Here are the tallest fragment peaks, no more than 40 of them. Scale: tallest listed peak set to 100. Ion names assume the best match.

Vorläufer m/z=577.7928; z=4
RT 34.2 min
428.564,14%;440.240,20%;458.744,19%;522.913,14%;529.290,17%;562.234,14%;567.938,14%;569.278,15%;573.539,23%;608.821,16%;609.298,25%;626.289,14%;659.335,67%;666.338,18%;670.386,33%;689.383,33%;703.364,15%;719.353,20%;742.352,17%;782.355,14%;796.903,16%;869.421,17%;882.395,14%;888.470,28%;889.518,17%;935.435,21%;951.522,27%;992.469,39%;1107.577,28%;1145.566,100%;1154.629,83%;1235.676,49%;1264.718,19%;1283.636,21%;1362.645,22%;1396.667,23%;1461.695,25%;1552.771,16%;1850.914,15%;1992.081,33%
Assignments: y6 689.383; y8 +QA 888.470; y11 +AAD 1145.566; y13 +NH 1396.667; y15 +GV 1552.771; y17++ +GQ 869.421; y18 +L 1850.914; y20+++ +EK 703.364; b12-NH3++ 609.298; prec-NH3++++ 573.539
Sequence: EAEKLGQGVNHAADQAGKEVEK
Confidence: good
Mods: none; Molecular formula: C96H158N30O36; Calculated mass: 2307.1455 Da; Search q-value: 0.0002; Protein match: Suprabasin (SBSN, Q6UWP8)

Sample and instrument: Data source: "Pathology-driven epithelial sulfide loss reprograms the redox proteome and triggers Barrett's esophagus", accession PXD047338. Organism(s): Homo sapiens. Sample details: material: esophageal biopsy. The digestion used trypsin. Instrument of acquisition: timsTOF Pro 2.